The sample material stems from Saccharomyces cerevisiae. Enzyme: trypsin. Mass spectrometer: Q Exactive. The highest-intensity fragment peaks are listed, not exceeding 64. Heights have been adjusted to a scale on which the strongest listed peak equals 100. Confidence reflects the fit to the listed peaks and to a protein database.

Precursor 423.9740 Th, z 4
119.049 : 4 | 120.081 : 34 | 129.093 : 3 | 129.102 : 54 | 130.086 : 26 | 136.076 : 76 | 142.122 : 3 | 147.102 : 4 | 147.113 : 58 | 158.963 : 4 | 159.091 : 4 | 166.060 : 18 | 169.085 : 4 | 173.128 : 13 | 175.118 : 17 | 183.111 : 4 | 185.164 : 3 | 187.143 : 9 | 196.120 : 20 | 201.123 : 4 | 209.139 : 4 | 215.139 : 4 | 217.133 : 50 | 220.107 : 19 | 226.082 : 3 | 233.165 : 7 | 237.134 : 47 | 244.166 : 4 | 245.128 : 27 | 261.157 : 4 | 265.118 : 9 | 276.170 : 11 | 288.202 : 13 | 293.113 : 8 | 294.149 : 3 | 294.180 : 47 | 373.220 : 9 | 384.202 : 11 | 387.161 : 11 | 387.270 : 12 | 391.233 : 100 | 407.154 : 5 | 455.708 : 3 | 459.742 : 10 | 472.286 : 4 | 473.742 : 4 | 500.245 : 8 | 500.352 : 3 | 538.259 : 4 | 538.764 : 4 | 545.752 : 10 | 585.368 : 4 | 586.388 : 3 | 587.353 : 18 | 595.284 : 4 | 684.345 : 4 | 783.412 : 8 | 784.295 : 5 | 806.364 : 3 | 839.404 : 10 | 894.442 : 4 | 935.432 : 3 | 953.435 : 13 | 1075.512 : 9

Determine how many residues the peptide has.
A total of 14 residues.

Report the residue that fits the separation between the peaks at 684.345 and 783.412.
The residue mass of valine (V) is 99.068, which matches the gap of 99.067.

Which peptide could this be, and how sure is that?
VHFKDGVYENIPFK
Confidence in the match: near certain, 99%

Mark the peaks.
120.081 = imm F, 129.102 = y1-H2O, 130.086 = y1-NH3, 136.076 = imm Y, 147.113 = y1, 196.120 = y3++, 209.139 = a2, 217.133 = int. PF-CO, 237.134 = b2, 245.128 = int. PF, 265.118 = int. YE-CO, 276.170 = y2-H2O, 293.113 = int. YE, 294.180 = y2, 373.220 = y3-H2O, 384.202 = b3, 391.233 = y3, 407.154 = int. YEN, 473.742 = b8++, 538.259 = b9++, 538.764 = b9++ M+1, 595.284 = b10++, 684.345 = b6, 783.412 = b7, 1075.512 = b9